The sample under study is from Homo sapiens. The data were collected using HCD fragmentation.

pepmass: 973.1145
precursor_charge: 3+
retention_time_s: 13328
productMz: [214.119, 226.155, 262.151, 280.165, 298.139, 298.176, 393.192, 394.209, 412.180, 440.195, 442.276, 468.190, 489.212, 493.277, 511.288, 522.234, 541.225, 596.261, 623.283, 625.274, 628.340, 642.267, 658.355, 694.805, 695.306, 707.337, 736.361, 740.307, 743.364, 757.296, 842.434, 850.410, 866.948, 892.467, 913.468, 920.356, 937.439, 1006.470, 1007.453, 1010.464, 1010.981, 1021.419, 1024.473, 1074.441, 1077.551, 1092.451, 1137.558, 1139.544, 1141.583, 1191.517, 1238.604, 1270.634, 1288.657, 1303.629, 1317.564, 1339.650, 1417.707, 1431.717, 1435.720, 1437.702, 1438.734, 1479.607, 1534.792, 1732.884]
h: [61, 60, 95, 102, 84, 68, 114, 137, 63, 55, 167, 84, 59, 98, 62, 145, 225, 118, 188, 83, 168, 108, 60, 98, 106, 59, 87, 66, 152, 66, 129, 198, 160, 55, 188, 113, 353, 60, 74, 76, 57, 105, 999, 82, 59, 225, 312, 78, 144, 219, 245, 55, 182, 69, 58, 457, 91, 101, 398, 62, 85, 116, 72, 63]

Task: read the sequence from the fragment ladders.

The neutral mass is 2916.322 Da for the 3+ precursor at m/z 973.1145.

In the y series, reading runs from the C-terminus and begins at water plus a proton (19.018):
y2 262.151: +243.133 = a mass that would fit D + K, or R + S
y3 393.192: +131.041 = M
y4 522.234: +129.042 = E
y5 623.283: +101.049 = T
y6 736.361: +113.078 = L/I
y7 850.410: +114.049 = N
y8 937.439: +87.029 = S
y9 1024.473: +87.034 = S
y10 1137.558: +113.085 = L/I
y11 1238.604: +101.046 = T
y12 1339.650: +101.046 = T
Remaining mass between the last y ion and MH+: 1577.68 = a stretch of undetermined residues

The b ions, taken from the N-terminus, build up from a proton (1.007):
b(n) 412.180: +411.173 = a stretch of undetermined residues
b(n) 541.225: +129.045 = E
b(n) 642.267: +101.042 = T
b(n) 757.296: +115.029 = D
b(n) 920.356: +163.060 = Y
b(n) 1021.419: +101.063 = T
b(n) 1092.451: +71.032 = A
b(n) 1191.517: +99.066 = V
b(n) 1479.607: +288.090 = a mass that would fit C(+57.02) + Q

Across the two ladders, b 1479.607 to the complement of y 1339.650: 99.08 = V

That gives <gap 411.173>ETDYTAV<gap 288.090>VTTLSSNLTEM<gap 243.133>; these steps do not settle the rest. Any L could be I.

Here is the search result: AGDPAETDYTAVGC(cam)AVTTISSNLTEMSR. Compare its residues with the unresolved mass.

AGDPA accounts for the 411.173 gap (calc. 411.175).
GC(cam)A accounts for the 288.090 gap (calc. 288.089).
SR accounts for the 243.133 gap (calc. 243.133).
Calculated mass 2916.312 Da; observed 2916.322 Da.

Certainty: secure, 99%
Marked peaks: y9 (1024.473), y12 (1339.650), y8 (937.439), y10 (1137.558), y11 (1238.604), b6 (541.225), b11 (1092.451), b12 (1191.517), y7 (850.410), y5 (623.283), y4 (522.234), b15 (1479.607), y3 (393.192), b9 (920.356), b7 (642.267), b10 (1021.419), y2 (262.151), y6 (736.361), int(PAE) (298.139), b11-18 (1074.441), y9-17 (1007.453), b8 (757.296), b5 (412.180), y9-18 (1006.470)